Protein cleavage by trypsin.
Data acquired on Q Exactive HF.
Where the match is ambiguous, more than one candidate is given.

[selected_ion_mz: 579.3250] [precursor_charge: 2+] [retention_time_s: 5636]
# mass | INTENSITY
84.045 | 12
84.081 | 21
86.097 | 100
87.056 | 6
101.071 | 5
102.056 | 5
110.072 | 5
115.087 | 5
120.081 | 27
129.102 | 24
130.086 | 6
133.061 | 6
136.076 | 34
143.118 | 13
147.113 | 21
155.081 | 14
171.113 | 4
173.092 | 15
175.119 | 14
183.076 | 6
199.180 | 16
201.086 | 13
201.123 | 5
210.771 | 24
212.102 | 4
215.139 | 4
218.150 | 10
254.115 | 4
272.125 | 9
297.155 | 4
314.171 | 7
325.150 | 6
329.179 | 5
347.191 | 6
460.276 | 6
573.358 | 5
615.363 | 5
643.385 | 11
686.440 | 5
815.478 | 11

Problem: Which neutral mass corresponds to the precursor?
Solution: 1156.635 Da, from (m/z − 1.00728) × 2.

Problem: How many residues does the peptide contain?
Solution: It has 11 residues.

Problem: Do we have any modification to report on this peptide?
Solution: No, none to report.

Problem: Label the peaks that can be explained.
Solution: 84.045 imm(E-18), 84.081 imm(K-17), 86.097 imm(L/I), 102.056 a1, 129.102 y1-18, 130.086 y1-17, 147.113 y1, 173.092 a2, 183.076 b2-18, 201.086 b2, 201.123 y2-17, 218.150 y2, 254.115 b3-18, 272.125 b3, 314.171 int. AEL, 325.150 b4-18, 329.179 y3-18, 347.191 y3, 460.276 y4, 573.358 y5, 686.440 y6, 815.478 y7

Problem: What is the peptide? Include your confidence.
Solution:
- EAAAELLLEAK	0.99